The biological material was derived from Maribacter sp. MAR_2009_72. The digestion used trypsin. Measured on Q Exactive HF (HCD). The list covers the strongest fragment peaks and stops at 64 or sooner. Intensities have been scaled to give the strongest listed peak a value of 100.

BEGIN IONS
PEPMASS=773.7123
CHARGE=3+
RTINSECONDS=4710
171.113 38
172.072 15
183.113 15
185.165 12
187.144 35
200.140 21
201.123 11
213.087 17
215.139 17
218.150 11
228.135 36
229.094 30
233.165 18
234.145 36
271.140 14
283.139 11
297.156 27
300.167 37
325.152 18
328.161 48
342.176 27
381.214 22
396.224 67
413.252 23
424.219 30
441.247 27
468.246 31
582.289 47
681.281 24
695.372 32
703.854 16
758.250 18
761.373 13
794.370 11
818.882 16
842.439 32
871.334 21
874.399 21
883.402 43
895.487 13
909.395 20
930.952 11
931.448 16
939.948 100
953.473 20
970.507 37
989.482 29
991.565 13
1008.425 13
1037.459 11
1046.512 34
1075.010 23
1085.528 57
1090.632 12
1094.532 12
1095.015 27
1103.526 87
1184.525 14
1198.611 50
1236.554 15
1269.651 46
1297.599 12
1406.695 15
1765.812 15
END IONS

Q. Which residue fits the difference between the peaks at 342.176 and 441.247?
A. Observed difference: 99.071. Matching residue: valine (V). Residue mass: 99.068.

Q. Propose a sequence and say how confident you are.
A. IGGNVIEDDHALDQFLNSFSK
Posterior probability: 0.99
Other contenders: none close

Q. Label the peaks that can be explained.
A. b2 at 171.11, internal-GN at 172.07, a3 at 200.14, b3 at 228.14, internal-GGN at 229.09, y2 at 234.15, internal-GNV at 271.14, b4-17 at 325.15, internal-GGNV at 328.16, b4 at 342.18, y3 at 381.21, a5 at 413.25, b5-17 at 424.22, b5 at 441.25, y4 at 468.25, y5 at 582.29, y6 at 695.37, y12(2+) at 703.85, y13(2+) at 761.37, y14(2+) at 818.88, y7 at 842.44, y15-18(2+) at 874.40, y15(2+) at 883.40, y16-18(2+) at 930.95, y16-18(2+)+i at 931.45, y16(2+) at 939.95, y8-17 at 953.47, y8 at 970.51, y17(2+) at 989.48, y18(2+) at 1046.51, y19(2+) at 1075.01, y9 at 1085.53, y20-18(2+) at 1094.53, y20-17(2+) at 1095.02, y20(2+) at 1103.53, y10 at 1198.61, y11 at 1269.65, y12 at 1406.70, y15 at 1765.81

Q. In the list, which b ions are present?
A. b2, b3, b4 and b5.

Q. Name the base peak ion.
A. m/z 939.948 represents y16(2+), namely the last 16 residues (IEDDHALDQFLNSFSK), charge 2+.